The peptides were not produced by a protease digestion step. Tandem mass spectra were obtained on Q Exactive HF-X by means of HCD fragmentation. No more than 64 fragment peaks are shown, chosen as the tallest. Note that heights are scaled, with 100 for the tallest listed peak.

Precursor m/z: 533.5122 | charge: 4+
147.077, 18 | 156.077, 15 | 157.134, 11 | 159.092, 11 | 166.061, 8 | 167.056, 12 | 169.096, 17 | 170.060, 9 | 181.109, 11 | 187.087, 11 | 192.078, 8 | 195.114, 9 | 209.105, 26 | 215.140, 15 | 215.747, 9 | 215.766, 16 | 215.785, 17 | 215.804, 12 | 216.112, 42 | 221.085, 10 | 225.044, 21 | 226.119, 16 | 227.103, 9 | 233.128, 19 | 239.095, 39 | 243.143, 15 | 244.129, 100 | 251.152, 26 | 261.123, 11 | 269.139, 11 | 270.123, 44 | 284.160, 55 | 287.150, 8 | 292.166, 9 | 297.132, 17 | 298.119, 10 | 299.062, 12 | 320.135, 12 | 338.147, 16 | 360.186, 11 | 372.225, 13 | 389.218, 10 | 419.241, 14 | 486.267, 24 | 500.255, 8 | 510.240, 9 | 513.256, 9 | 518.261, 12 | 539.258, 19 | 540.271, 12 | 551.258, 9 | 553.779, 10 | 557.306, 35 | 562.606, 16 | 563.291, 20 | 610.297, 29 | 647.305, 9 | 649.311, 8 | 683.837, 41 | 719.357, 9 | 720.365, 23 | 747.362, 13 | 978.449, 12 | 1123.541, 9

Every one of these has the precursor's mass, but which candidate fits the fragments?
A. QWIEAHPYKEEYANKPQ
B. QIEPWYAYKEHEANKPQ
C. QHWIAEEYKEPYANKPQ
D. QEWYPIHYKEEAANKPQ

Option: A; peptide: QWIEAHPYKEEYANKPQ.

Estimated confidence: almost certain, 99%
Peak identities: y1 (147.077), W immonium (159.092), y2-H2O (226.119), y2-NH3 (227.103), y2 (244.129), a2 (287.150), b2-H2O (297.132), b2-NH3 (298.119), internal-EAH-H2O (320.135), internal-EAH (338.147), y3 (372.225), internal-PYK (389.218), y4 (486.267), internal-WIEA (500.255), internal-PYKE (518.261), b4-H2O (539.258), y9^2 (553.779), y5 (557.306), b5-H2O (610.297), internal-PYKEE (647.305), y11^2 (683.837), y6 (720.365), b6-H2O (747.362), y8 (978.449)